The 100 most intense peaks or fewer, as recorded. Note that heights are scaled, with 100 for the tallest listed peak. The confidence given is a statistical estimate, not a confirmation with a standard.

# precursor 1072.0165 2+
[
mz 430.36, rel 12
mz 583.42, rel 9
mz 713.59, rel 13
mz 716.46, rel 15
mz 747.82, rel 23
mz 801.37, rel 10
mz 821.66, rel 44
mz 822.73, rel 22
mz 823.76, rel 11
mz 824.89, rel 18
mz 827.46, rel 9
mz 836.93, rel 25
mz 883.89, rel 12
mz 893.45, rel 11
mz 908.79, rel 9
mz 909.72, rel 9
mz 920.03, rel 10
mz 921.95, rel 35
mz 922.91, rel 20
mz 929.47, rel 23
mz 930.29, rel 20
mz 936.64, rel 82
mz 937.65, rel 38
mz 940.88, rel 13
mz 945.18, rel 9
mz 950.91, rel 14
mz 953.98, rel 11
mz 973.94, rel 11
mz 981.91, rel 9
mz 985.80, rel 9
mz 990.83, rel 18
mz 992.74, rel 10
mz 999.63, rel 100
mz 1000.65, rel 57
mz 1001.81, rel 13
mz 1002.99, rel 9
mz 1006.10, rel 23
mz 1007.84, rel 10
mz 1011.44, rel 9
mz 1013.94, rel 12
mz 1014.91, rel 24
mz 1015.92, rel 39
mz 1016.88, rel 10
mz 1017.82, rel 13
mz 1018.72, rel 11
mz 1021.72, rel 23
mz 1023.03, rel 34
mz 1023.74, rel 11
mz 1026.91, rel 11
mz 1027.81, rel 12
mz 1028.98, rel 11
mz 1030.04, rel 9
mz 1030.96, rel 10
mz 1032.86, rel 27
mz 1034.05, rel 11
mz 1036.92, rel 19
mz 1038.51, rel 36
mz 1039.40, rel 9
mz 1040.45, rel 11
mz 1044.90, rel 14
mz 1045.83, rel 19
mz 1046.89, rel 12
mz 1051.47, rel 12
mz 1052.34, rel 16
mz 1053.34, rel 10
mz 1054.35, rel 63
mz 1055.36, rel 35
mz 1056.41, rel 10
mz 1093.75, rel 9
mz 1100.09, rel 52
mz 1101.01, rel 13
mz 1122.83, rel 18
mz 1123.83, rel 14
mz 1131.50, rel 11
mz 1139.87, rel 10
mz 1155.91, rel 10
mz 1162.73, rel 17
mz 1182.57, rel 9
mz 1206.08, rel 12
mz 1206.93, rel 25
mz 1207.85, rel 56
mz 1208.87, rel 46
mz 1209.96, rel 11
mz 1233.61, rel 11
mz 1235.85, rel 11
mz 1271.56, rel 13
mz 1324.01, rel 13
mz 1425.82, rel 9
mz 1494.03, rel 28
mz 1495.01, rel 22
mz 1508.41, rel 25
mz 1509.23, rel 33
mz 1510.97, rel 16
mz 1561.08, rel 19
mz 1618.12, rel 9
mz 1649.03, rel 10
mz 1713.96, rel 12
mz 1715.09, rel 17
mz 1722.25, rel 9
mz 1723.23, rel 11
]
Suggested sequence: (pyro)-QSSPLSPLDLWDPFM(ox)PASR
Certainty: 90%
Competing matches: none
Modifications: cyclisation to pyroglutamate on the N-terminus and oxidation on M15 | Molecular formula: C97H143N23O30S | Monoisotopic mass: 2142.0092 Da | Mass error: +4.3 ppm | Matched intensity: 22% | Backbone bonds with an ion: 6 of 18 | Protein match: SHSP domain-containing protein (SELMODRAFT_172034, D8RJR5)
Fragment ions:
- 430.36: y(4)
- 821.66: y(7)
- 936.64: y(8)
- 1122.83: y(9)
- 1235.85: y(10)
- 1561.08: y(13)
- 583.42: b(6)
- 908.79: b(9)
- 1021.72: b(10)
- 1207.85: b(11)
- 1713.96: b(15)
- 822.73: y(7) isotope
- 937.65: y(8) isotope
- 1123.83: y(9) isotope
- 1208.87: b(11) isotope

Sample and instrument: The origin of the sample is Selaginella moellendorffii. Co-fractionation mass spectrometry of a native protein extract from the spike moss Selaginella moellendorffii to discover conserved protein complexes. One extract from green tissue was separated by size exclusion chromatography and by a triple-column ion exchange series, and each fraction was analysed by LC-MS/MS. Conditions of this sample: run type: fraction series; material: green tissue; extract: native protein extract, size exclusion chromatography; fraction: SEC fraction 20. Protease: trypsin. The mass spectrometer was Orbitrap Fusion Lumos. Fragment masses are of low resolution, good to about 0.5 m/z.